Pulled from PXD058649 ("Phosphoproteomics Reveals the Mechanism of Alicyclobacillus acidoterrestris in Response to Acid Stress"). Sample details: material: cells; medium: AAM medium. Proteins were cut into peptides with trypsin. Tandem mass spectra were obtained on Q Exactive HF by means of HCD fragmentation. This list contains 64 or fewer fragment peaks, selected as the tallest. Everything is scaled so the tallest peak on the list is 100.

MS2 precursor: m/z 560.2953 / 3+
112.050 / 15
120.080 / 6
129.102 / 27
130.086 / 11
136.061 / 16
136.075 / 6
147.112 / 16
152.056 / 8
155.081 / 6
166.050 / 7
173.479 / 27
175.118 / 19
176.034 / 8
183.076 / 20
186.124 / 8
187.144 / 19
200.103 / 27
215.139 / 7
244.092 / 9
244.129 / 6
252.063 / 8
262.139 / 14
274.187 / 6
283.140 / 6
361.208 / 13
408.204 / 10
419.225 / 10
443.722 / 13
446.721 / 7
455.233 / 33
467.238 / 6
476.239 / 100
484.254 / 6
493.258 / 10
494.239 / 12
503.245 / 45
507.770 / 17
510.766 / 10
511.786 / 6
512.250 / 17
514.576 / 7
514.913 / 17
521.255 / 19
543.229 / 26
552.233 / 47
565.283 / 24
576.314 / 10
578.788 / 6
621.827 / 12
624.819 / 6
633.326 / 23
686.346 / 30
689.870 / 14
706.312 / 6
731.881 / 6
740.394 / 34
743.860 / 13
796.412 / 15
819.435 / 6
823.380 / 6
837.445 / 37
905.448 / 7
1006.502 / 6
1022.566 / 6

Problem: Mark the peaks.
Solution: y1 (147.11), y2 (262.14), y3 (361.21), y6 (740.39), y7 (837.45), y7^2 (419.23), y9 (1022.57), y9^2 (511.79), y11^2 (633.33), y12^2 (689.87), b2 (200.10), y1-H2O (129.10), y1-NH3 (130.09), y2-H2O (244.13), y7-H2O (819.44), y11-NH3^2 (624.82), y13-NH3^2 (731.88), b2-NH3 (183.08), b3-H2O (283.14), int(PEHIV) (576.31)

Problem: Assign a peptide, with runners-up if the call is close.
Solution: AQTLNEGKPEHIVDK
How sure: confident

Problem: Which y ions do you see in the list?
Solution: y1, y2, y3, y6, y7, y9, y11 and y12.

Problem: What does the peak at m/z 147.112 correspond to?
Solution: You are looking at y1 at m/z 147.112, which corresponds to the last residue (K), charge 1+.

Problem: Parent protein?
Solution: Elongation factor Ts (tsf, T0D959), residues 129 to 143.

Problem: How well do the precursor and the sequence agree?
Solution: Error -2.7 ppm vs. calculated m/z 560.2968.